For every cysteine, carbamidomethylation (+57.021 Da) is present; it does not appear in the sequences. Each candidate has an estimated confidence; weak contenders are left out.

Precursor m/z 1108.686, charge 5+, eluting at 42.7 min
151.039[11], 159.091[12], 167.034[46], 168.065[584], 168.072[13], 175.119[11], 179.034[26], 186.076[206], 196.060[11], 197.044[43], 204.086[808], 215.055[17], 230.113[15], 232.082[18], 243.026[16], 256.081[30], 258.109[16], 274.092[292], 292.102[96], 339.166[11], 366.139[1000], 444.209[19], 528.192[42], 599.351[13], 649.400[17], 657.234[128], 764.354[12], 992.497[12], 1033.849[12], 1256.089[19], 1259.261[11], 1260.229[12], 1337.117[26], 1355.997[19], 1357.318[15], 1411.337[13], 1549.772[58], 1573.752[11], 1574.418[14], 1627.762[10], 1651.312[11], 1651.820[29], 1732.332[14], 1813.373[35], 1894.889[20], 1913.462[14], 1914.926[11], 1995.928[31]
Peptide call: not identified
Measured neutral mass: 5538.394 Da

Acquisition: Recorded for this sample: material: plasma. The proteins underwent trypsin digestion. The fragments were produced by HCD.